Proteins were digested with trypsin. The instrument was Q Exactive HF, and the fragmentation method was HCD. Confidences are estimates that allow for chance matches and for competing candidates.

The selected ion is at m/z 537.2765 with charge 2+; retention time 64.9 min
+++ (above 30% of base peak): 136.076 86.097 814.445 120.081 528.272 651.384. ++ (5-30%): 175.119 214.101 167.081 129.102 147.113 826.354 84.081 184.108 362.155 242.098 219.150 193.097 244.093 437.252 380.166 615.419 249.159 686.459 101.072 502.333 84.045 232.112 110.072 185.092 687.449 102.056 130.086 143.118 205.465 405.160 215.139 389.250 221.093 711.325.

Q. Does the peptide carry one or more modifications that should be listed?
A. No, there is none to report.

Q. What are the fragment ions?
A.
y1 175.119
y3 437.252
y5 651.384
y6 814.445
b2-H2O 242.098
b3-H2O 405.160
a1 101.072
a2 232.112
parent-H2O 2+ 528.272
internal-IT 215.139
imm Q-NH3 84.045
imm L/I 86.097
imm Y 136.076

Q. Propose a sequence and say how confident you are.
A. QMYITYVR
ID confidence: confident, 99%

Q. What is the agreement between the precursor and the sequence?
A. Calc. m/z 537.2761, error +0.8 ppm.

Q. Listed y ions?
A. y1, y3, y5 and y6.

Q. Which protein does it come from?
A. Nucleolar complex protein 2 homolog (NOC2L, Q9Y3T9), residues 335 to 342.